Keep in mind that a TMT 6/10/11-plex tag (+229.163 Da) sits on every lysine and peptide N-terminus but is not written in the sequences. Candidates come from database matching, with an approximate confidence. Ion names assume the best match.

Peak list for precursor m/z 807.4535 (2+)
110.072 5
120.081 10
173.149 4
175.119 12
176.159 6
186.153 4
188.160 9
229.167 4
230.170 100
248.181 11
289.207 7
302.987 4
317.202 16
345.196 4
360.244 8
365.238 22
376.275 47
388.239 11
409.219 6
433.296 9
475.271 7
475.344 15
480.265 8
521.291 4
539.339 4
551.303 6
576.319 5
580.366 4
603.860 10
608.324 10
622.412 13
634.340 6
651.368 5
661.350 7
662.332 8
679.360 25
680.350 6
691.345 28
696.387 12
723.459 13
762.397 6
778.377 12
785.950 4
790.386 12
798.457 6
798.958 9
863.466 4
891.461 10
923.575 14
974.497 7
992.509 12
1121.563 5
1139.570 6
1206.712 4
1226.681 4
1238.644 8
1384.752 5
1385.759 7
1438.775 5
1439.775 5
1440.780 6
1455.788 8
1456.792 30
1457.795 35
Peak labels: 376.275 is y1, 475.344 is y2, 622.412 is y3, 723.459 is y4, 923.575 is y6, 1226.681 is y9, 317.202 is b1, 388.239 is b2, 475.271 is b3, 576.319 is b4, 691.345 is b5, 778.377 is b6, 891.461 is b7, 992.509 is b8, 1139.570 is b9, 1238.644 is b10, 974.497 is b8-H2O, 1121.563 is b9-H2O, 289.207 is a1, 360.244 is a2, 863.466 is a7, 798.457 is precursor-H2O^2, 120.081 is imm(F), 230.170 is cleaved tag, 798.958 is precursor-H2O^2 13C
Proposed peptides:
  SASTDSLTFVK - 99%
Monoisotopic mass: 1612.9078 Da
Precursor error: -9.5 ppm
Cleavages seen: 10 of 10
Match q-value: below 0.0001
Organism: Equus caballus
Stretches of unproven order: none

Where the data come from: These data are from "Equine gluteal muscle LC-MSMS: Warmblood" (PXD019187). Sample origin: Equus caballus. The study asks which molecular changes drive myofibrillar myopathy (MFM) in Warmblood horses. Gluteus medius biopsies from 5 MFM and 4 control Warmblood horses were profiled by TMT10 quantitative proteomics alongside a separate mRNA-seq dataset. Sample details: strain: Warmblood; material: gluteus medius muscle; mixed groups: myofibrillar myopathy and control horses in one TMT10 set; extract: RIPA buffer protein extract, tryptic peptides. The protease used was trypsin. The instrument in this experiment was Q Exactive HF.